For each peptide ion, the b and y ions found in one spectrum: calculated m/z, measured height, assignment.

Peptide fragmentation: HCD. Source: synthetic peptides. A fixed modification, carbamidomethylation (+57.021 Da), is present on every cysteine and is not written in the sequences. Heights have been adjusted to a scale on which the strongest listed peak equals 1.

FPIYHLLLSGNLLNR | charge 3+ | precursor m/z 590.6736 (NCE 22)
175.119 [0.03] [y1]  245.128 [0.14] [b2]  258.169 [0.01] [y4(2+)]  289.162 [0.14] [y2]  315.190 [0.03] [y5(2+)]
343.701 [0.02] [y6(2+)]  358.213 [0.02] [b3]  386.213 [0.20] [b6(2+)]  387.217 [0.19] [y7(2+)]  402.246 [0.49] [y3]
442.755 [0.63] [b7(2+)]  443.759 [0.26] [y8(2+)]  499.297 [0.58] [b8(2+)]  500.301 [0.10] [y9(2+)]  515.330 [0.19] [y4]
542.813 [0.24] [b9(2+)]  556.843 [0.02] [y10(2+)]  571.324 [0.10] [b10(2+)]  625.372 [0.02] [y11(2+)]  628.345 [0.26] [b11(2+)]
629.373 [0.26] [y5]  658.335 [0.13] [b5]  684.887 [0.27] [b12(2+)]  686.394 [0.49] [y6]  706.904 [0.12] [y12(2+)]
741.429 [0.08] [b13(2+)]  763.446 [0.40] [y13(2+)]  771.419 [0.24] [b6]  773.426 [1.00] [y7]  811.972 [0.38] [y14(2+)]
884.503 [0.28] [b7]  886.510 [0.58] [y8]  997.587 [0.16] [b8]  999.595 [0.09] [y9]  1084.619 [0.01] [b9]
1255.683 [0.03] [b11]

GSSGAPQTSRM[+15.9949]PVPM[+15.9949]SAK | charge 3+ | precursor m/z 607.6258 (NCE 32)
145.061 [0.11] [b2]  147.113 [0.02] [y1]  218.150 [0.02] [y2]  289.114 [0.02] [b4]  305.182 [0.03] [y3]
360.151 [0.05] [b5]  549.270 [0.18] [y5]  568.284 [0.02] [y10(2+)]  618.807 [0.09] [y11(2+)]  682.837 [0.08] [y12(2+)]
731.363 [1.00] [y13(2+)]  745.391 [0.03] [y7]  766.882 [0.06] [y14(2+)]  795.392 [0.19] [y15(2+)]  838.908 [0.13] [y16(2+)]

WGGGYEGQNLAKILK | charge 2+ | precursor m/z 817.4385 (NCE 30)
147.113 [0.73] [y1]  260.197 [1.00] [y2]  301.130 [0.10] [b3]  358.151 [0.28] [b4]  373.281 [0.35] [y3]
501.376 [0.30] [y4]  521.214 [0.10] [b5]  557.335 [0.07] [y10(2+)]  572.413 [0.25] [y5]  631.302 [0.31] [b12(2+)]
638.867 [0.08] [y11(2+)]  667.377 [0.23] [y12(2+)]  687.844 [0.28] [b13(2+)]  695.888 [0.82] [y13(2+)]  724.399 [0.79] [y14(2+)]
744.386 [0.21] [b14(2+)]  799.540 [0.25] [y7]  927.599 [0.08] [y8]  984.620 [0.82] [y9]  1062.464 [0.08] [b10]
1113.663 [0.54] [y10]  1133.501 [0.22] [b11]  1261.596 [0.26] [b12]  1276.726 [0.21] [y11]  1374.680 [0.33] [b13]
1390.769 [0.23] [y13]  1447.790 [0.21] [y14]  1487.764 [0.08] [b14]

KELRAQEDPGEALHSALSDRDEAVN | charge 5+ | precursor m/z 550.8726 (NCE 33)
133.061 [1.00] [y1]  232.129 [0.03] [y2]  428.238 [0.02] [b7(2+)]  485.751 [0.14] [b8(2+)]  525.602 [0.05] [b14(3+)]
554.613 [0.03] [b15(3+)]  562.788 [0.02] [b10(2+)]  578.292 [0.02] [b16(3+)]  627.310 [0.06] [b11(2+)]  662.828 [0.09] [b12(2+)]
719.370 [0.05] [b13(2+)]  773.716 [0.01] [b21(3+)]  787.900 [0.01] [b14(2+)]  816.730 [0.08] [b22(3+)]  831.416 [0.04] [b15(2+)]
831.737 [0.02] [y23(3+)]  840.409 [0.09] [b23(3+)]  842.400 [0.03] [y16(2+)]  970.495 [0.05] [b8]

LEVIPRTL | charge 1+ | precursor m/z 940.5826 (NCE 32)
243.134 [0.53] [b2]  342.202 [0.62] [b3]  486.303 [0.65] [y4]  599.388 [0.09] [y5]  698.456 [1.00] [y6]
708.440 [0.25] [b6]  809.488 [0.14] [b7]  827.499 [0.89] [y7]

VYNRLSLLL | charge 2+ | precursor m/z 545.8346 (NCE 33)
132.102 [0.19] [y1]  245.186 [0.19] [y2]  263.139 [0.03] [b2]  367.203 [0.04] [b6(2+)]  423.745 [0.01] [b7(2+)]
533.283 [0.07] [b4]  646.367 [0.05] [b5]  714.487 [0.02] [y6]  733.399 [0.27] [b6]  828.530 [0.22] [y7]
846.483 [1.00] [b7]  959.567 [0.30] [b8]  991.594 [0.10] [y8]

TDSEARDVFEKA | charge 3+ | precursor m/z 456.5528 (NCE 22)
217.082 [0.21] [b2]  218.150 [0.02] [y2]  304.114 [0.01] [b3]  468.251 [0.09] [y8(2+)]  494.261 [0.04] [y4]
532.772 [0.06] [y9(2+)]  576.288 [1.00] [y10(2+)]  633.802 [0.38] [y11(2+)]

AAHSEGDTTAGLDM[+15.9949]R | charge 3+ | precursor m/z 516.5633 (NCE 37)
143.081 [0.04] [b2]  175.119 [0.19] [y1]  275.636 [0.07] [y4(2+)]  280.140 [0.49] [b3]  304.147 [0.05] [y5(2+)]
322.154 [0.80] [y2]  334.635 [0.08] [b7(2+)]  339.666 [0.04] [y6(2+)]  367.172 [0.20] [b4]  385.159 [0.04] [b8(2+)]
435.683 [0.03] [b9(2+)]  437.181 [0.45] [y3]  496.215 [0.20] [b5]  550.265 [0.18] [y4]  553.237 [0.18] [b6]
607.287 [1.00] [y5]  668.263 [0.53] [b7]  678.324 [0.47] [y6]  769.311 [0.16] [b8]  779.372 [0.07] [y7]
870.359 [0.08] [b9]  998.417 [0.04] [b11]

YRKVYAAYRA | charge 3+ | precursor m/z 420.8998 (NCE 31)
224.637 [0.02] [b3(2+)]  240.632 [0.02] [y4(2+)]  246.156 [0.04] [y2]  274.171 [0.15] [b4(2+)]  276.150 [0.01] [y5(2+)]
320.172 [0.08] [b2]  355.703 [0.10] [b5(2+)]  357.682 [0.03] [y6(2+)]  391.221 [0.07] [b6(2+)]  409.219 [0.42] [y3]
426.740 [0.02] [b7(2+)]  448.267 [0.33] [b3]  480.257 [1.00] [y4]  547.335 [0.24] [b4]  549.314 [0.03] [y9(2+)]
551.294 [0.99] [y5]  710.398 [0.04] [b5]  714.357 [0.31] [y6]  781.436 [0.02] [b6]  813.425 [0.01] [y7]

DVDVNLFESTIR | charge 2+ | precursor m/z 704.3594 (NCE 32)
175.119 [0.15] [y1]  215.103 [0.57] [b2]  288.203 [0.06] [y2]  330.130 [0.92] [b3]  389.251 [0.05] [y3]
429.198 [0.08] [b4]  476.283 [0.24] [y4]  543.241 [0.04] [b5]  605.325 [0.34] [y5]  656.325 [0.07] [b6]
752.394 [0.86] [y6]  865.478 [0.40] [y7]  979.521 [1.00] [y8]  1078.589 [0.19] [y9]  1193.616 [0.38] [y10]

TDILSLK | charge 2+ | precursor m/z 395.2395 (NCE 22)
147.113 [0.07] [y1]  217.082 [0.52] [b2]  260.197 [0.05] [y2]  287.202 [0.04] [y5(2+)]  330.166 [0.13] [b3]
347.229 [0.24] [y3]  443.250 [0.02] [b4]  460.313 [0.48] [y4]  530.282 [0.01] [b5]  573.397 [1.00] [y5]
688.424 [0.45] [y6]

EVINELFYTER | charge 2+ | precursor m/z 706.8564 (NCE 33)
175.119 [0.22] [y1]  229.118 [0.52] [b2]  304.162 [0.06] [y2]  342.202 [0.05] [b3]  358.174 [0.03] [y5(2+)]
405.209 [0.19] [y3]  456.245 [0.03] [b4]  568.273 [0.45] [y4]  585.288 [0.07] [b5]  715.341 [0.85] [y5]
828.425 [0.65] [y6]  957.468 [0.46] [y7]  1071.510 [1.00] [y8]  1184.595 [0.44] [y9]

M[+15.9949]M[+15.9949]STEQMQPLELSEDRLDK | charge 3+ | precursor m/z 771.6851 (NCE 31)
147.113 [0.18] [y1]  262.140 [0.07] [y2]  295.078 [0.31] [b2]  382.110 [0.06] [b3]  483.158 [0.06] [b4]
488.259 [0.06] [y8(2+)]  531.325 [0.13] [y4]  552.780 [0.07] [y9(2+)]  612.200 [0.13] [b5]  646.352 [0.13] [y5]
657.849 [0.55] [y11(2+)]  721.878 [0.06] [y12(2+)]  740.259 [0.51] [b6]  775.394 [0.14] [y6]  787.398 [0.11] [y13(2+)]
851.427 [0.06] [y14(2+)]  862.427 [0.51] [y7]  871.299 [0.14] [b7]  915.949 [0.09] [y15(2+)]  966.473 [0.10] [y16(2+)]
975.511 [0.43] [y8]  999.358 [0.20] [b8]  1009.989 [0.19] [y17(2+)]  1104.553 [0.41] [y9]  1217.637 [0.15] [y10]
1314.690 [1.00] [y11]  1442.749 [0.04] [y12]